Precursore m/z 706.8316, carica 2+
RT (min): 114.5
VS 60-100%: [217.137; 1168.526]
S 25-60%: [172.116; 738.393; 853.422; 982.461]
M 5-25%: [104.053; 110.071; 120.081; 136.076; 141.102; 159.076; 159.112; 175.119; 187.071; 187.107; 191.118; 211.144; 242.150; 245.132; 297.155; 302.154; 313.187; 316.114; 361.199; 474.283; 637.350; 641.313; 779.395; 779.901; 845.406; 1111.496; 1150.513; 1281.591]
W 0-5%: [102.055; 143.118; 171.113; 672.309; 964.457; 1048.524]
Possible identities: {"MLGEEN[+0.9840]TYLWR": "almost certain"}
Molecular formula: C63H93N15O20S | Cleavages seen: 10 of 10 | Protein match: Solute carrier family 25 member 3 (SLC25A3, Q00325) | Protein positions: 151-161 | Species: Homo sapiens | Order taken from the database: none
Peak annotations: a2 (217.137), y9 (1168.526), y5 (738.393), y6 (853.422), y7 (982.461), b2 (245.132), Imm-M (104.053), y1 (175.119), y4 (637.350), b3 (302.154), y3 (474.283), y2 (361.199), internal-GE (187.071), Imm-Y (136.076), y8 (1111.496), y9-H2O (1150.513), internal-GE-CO (159.076), y10++ (641.313), internal-GEE (316.114), Imm-E (102.055), internal-LG-CO (143.118), y7-H2O (964.457), internal-LG (171.113)

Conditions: Source organism: Homo sapiens. Experimental condition: method: Q Exactive, LC-MS/MS. Fragmented by HCD.